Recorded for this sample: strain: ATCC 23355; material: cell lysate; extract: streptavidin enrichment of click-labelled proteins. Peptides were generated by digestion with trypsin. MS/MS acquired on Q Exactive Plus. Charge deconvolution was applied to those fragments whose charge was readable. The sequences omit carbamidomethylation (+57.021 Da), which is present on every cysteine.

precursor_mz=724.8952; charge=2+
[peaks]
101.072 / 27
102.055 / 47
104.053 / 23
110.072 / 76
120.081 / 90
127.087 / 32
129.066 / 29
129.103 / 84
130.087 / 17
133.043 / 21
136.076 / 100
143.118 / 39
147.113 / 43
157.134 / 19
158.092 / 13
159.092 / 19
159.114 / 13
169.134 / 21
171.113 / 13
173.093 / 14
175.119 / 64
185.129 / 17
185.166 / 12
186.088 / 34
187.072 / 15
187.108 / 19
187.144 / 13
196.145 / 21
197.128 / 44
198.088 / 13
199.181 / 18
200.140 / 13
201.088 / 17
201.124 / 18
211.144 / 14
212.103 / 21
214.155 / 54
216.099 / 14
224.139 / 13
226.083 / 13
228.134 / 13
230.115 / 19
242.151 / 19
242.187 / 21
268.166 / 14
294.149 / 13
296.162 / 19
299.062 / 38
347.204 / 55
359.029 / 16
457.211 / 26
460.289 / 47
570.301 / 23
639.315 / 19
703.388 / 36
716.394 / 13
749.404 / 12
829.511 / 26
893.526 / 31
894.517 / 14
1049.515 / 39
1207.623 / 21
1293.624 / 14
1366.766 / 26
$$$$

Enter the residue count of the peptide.
It has 12 residues.

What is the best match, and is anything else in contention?
QIAENPILLYM(ox)K, 99%

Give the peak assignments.
101.072: a1
102.055: Imm-E
104.053: Imm-M
129.103: y1-18
130.087: y1-17
136.076: Imm-Y
147.113: y1
214.155: a2
224.139: b2-18
242.151: b2
294.149: y2
296.162: b3-17
457.211: y3
570.301: y4
716.394: p-17^2
893.526: y7
1207.623: y10

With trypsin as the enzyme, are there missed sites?
It has none.

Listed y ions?
y1, y2, y3, y4, y7 and y10.

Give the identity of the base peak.
The peak at m/z 136.076 is assigned to Imm-Y, which represents the immonium ion of tyrosine.

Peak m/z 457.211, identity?
m/z: 457.211 | Ion: y3 | Description: the last 3 residues (YMK), charge 1+